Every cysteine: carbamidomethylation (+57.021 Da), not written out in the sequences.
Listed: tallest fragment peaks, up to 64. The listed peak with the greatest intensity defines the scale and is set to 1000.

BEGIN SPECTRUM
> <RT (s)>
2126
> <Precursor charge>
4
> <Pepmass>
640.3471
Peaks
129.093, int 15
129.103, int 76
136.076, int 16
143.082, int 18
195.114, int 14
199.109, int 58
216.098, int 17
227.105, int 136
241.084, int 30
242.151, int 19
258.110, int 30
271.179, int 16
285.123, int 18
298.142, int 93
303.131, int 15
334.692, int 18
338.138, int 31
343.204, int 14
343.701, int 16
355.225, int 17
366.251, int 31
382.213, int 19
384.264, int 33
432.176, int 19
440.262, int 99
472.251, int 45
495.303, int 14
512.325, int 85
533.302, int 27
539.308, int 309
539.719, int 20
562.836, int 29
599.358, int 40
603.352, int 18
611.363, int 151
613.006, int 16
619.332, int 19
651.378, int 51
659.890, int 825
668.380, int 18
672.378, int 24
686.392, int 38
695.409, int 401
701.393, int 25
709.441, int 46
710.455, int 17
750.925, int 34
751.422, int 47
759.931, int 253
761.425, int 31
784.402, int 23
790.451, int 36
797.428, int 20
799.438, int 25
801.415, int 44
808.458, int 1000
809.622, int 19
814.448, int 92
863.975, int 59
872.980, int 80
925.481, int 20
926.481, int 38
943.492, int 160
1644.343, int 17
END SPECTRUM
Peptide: AAKLQSSQEPEAPPPRDVALLQGR
Est. probability: 99%
Theoretical neutral mass: 2557.3612 Da | Bonds covered: 13 of 23 | Stretches of unproven order: P15-R24
Peak labels:
808.458  y15^2+
659.890  y12^2+
695.409  y13^2+
539.308  y15^3+
759.931  y14^2+
943.492  b9
611.363  y11^2+
227.105  int. EP
440.262  y12^3+
298.142  int. PEA
814.448  b8
512.325  b5
872.980  y16^2+
863.975  y16-H2O^2+
199.109  int. EP-CO
651.378  y12-NH3^2+
751.422  y14-NH3^2+
472.251  b9^2+
599.358  b6
686.392  b7
750.925  y14-H2O^2+
384.264  b4
366.251  b4-H2O
258.110  int. QE
562.836  y10^2+
925.481  b9-H2O
797.428  b8-NH3
242.151  int. LQ
432.176  int. SSQE
334.692  b7-H2O^2+
668.380  b7-H2O
143.082  b2
285.123  int. QSS-H2O
271.179  b3
343.701  b7^2+
303.131  int. QSS
195.114  int. PP

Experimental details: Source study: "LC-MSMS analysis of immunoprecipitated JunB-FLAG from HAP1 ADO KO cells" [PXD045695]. The sample was sourced from Homo sapiens. Sample details: strain: HAP1; material: cells; genotype: ADO knockout, transfected with JUNB-FLAG plasmid; health: chronic myelogenous leukemia derived cell line; treatment: non-targeting control siRNA; dose: 25 nM siRNA; medium: IMDM; extract: JUNB-FLAG immunoprecipitation (Flag-Trap), Arg-C digest. Note that the data were acquired on Orbitrap Eclipse with HCD fragmentation.